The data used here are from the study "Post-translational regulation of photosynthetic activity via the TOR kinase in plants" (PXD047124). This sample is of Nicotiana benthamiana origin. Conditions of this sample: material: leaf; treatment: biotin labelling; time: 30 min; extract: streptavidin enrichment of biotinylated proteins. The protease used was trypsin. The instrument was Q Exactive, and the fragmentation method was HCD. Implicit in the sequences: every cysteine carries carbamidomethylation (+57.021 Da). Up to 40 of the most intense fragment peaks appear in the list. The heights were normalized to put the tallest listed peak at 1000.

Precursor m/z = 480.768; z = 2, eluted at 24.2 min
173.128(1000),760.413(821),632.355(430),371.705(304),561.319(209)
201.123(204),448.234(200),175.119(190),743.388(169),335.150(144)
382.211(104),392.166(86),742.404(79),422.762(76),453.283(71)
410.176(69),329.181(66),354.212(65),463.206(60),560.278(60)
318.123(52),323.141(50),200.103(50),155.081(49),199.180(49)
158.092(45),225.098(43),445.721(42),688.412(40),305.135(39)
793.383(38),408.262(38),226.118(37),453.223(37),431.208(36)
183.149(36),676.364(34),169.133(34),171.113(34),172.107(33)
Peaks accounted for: 158.09: y1-NH3 | 172.11: internal QA-CO | 173.13: a2 | 175.12: y1 | 200.10: internal QA | 201.12: b2 | 318.12: y2-NH3 | 329.18: b3 | 335.15: y2 | 382.21: b4-H2O | 431.21: y3-NH3 | 448.23: y3 | 561.32: y4 | 632.36: y5 | 743.39: y6-NH3 | 760.41: y6
Top hit: TVQALLCR
Reliability: 99%
Next best: none found
Mods: only the fixed ones; Molecular formula: C40H73N13O12S; Monoisotopic mass: 959.5222 Da; Intensity explained: 72%; Bond coverage: 6 of 7; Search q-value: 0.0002; Order taken from the database: T1-V2